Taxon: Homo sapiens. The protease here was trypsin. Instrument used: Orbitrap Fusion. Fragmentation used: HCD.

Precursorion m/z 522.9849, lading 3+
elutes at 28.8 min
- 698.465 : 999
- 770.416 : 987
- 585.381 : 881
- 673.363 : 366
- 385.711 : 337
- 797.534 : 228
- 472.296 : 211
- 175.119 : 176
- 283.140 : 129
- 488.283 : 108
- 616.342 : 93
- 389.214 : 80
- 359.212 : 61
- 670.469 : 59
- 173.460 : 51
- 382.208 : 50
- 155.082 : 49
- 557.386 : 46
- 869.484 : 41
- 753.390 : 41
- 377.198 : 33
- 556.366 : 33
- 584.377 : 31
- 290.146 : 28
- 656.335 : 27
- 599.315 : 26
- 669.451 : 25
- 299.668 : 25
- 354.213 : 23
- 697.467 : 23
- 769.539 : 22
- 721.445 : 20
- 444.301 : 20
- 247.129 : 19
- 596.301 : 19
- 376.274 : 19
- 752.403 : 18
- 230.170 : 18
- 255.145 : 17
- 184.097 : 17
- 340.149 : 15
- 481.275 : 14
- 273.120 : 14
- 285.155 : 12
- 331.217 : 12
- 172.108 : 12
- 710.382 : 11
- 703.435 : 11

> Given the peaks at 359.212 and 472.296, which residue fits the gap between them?
The spacing comes out at 113.084. That corresponds to leucine or isoleucine (L/I), residue mass 113.084.

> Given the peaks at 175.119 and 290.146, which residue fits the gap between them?
Between the peaks lies a gap of 115.027, matching aspartate (D), for which the residue mass is 115.027.

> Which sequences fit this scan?
[+229.1629]-ELLIVPGQVVDR
Estimated confidence: almost certain

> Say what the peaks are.
698.465  b4
770.416  y7
585.381  b3
673.363  y6
385.711  y7++
797.534  b5
472.296  b2
175.119  y1
283.140  PGQ internal
488.283  y4
616.342  y5
389.214  y3
359.212  b1
670.469  a4
382.208  VPGQ internal
155.082  PG internal
557.386  a3
869.484  y8
753.390  y7-NH3
377.198  y7-NH3++
290.146  y2
656.335  y6-NH3
599.315  y5-NH3
299.668  y5-H2O++
769.539  a5
444.301  a2
596.301  PGQVVD internal
752.403  y7-H2O
230.170  cleaved tag
481.275  PGQVV internal
273.120  y2-NH3
285.155  GQV internal
331.217  a1

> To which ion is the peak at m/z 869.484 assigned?
m/z 869.484 is due to y8, that is, the last 8 residues (VPGQVVDR), charge 1+.